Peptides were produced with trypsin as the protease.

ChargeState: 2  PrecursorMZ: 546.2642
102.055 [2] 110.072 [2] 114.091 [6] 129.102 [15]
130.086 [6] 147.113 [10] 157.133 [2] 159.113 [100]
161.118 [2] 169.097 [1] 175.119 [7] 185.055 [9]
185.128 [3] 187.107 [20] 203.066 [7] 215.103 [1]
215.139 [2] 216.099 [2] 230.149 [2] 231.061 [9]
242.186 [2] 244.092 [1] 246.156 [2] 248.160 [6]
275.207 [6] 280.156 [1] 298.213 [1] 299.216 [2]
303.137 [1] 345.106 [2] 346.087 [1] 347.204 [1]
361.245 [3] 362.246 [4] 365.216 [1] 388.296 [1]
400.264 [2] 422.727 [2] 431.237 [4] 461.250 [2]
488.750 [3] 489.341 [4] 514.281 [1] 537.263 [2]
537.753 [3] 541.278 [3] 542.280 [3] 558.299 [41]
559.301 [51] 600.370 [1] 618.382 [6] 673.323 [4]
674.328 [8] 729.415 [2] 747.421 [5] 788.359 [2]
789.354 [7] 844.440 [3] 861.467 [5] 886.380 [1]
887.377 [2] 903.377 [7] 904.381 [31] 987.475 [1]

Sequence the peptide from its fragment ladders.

The precursor at m/z 546.2642, charge 2+, has a neutral mass of 1090.514 Da.

Start at 19.018 (water plus a proton) and follow the y series from the C-terminus:
y1 147.113: +128.095 = K
y2 275.207: +128.094 = K
y3 388.296: +113.089 = L/I
y4 489.341: +101.045 = T
y5 618.382: +129.041 = E
y6 747.421: +129.039 = E
y7 861.467: +114.046 = N
Going from the last y ion to the whole peptide (MH+): 230.05 = a mass that would fit D + D

Reading the b ions from the N-terminus, with a proton (1.007) as the start:
b2 231.061: +230.054 = a mass that would fit D + D
b3 345.106: +114.045 = N

These singly charged ions give only part of the sequence: [gap 230.054]NEETLKK. Read L as L or I.

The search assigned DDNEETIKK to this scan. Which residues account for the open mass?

230.054 = DD (calculated 230.054)
Its calculated mass is 1090.514 Da, and the precursor gives 1090.514.

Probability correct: 99%
Labelled peaks: 129.102 (y1-H2O), 147.113 (y1), 231.061 (b2), 203.066 (a2), 130.086 (y1-NH3), 275.207 (y2), 618.382 (y5), 861.467 (y7), 747.421 (y6), 489.341 (y4), 431.237 (y7 2+), 488.750 (y8 2+), 537.753 (p-NH3 2+), 844.440 (y7-NH3), 537.263 (p-H2O 2+), 345.106 (b3), 102.055 (E immonium), 422.727 (y7-NH3 2+), 729.415 (y6-H2O), 600.370 (y5-H2O), 388.296 (y3)